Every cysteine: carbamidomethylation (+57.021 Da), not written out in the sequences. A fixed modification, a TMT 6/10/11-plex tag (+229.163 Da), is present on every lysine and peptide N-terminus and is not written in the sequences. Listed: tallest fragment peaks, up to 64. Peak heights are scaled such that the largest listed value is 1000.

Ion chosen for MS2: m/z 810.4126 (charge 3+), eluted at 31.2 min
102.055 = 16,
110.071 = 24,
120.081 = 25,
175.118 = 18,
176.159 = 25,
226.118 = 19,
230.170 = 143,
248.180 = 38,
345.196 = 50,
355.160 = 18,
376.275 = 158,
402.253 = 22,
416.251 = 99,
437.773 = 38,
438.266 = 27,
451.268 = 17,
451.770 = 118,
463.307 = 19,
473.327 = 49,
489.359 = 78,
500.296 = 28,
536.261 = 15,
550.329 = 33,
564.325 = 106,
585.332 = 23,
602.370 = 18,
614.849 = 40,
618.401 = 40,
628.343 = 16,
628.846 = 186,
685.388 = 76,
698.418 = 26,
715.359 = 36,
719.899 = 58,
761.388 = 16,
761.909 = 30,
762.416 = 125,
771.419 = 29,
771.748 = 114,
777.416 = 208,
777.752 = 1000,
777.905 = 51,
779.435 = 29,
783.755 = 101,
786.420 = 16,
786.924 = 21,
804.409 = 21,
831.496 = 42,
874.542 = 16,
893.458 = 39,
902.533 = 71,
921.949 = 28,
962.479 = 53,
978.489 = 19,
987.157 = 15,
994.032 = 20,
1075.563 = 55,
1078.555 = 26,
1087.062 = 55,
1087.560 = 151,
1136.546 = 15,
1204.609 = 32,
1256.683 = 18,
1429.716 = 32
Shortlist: {"DKEAPQELS(+79.97)DCELK": 0.99}
Cleavages seen: 11 of 13
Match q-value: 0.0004
Protein: Uncharacterized protein si:dkey-56m19.5 (si:dkey-56m19.5, A0ACD6B7M3)
Species: Danio rerio
Neutral mass: 2428.216 Da
Residues whose order the peaks leave open: K2-E3, D10-C11
Fragment matches:
102.055 → immonium E
226.118 → int PQ
230.170 → tag ion
345.196 → b1
355.160 → int PQE
376.275 → y1
416.251 → b3^2
451.770 → b4^2
489.359 → y2
500.296 → b5^2
564.325 → b6^2
618.401 → y3
628.846 → b7^2
685.388 → b8^2
715.359 → y10-H3PO4^2
719.899 → b9-H3PO4^2
777.416 → b10-H3PO4^2
777.752 → precursor-H3PO4^3
804.409 → precursor-H2O^3
831.496 → b3
874.542 → a4
893.458 → y5
902.533 → b4
921.949 → b12-H3PO4^2
962.479 → y6-H3PO4
978.489 → b13-H3PO4^2
994.032 → y13-H3PO4^2
1075.563 → y7-H3PO4
1204.609 → y8-H3PO4
1256.683 → b7
1429.716 → y10-H3PO4

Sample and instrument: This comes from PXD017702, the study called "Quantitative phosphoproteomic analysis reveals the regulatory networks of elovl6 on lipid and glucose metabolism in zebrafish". Organism(s): Danio rerio. Conditions of this sample: material: liver; extract: IMAC phosphopeptide enrichment; tmt mix: wild type and elovl6 knockout livers. Proteolytic enzyme: trypsin. The mass spectrometer used was Q Exactive Plus, with HCD as the fragmentation method.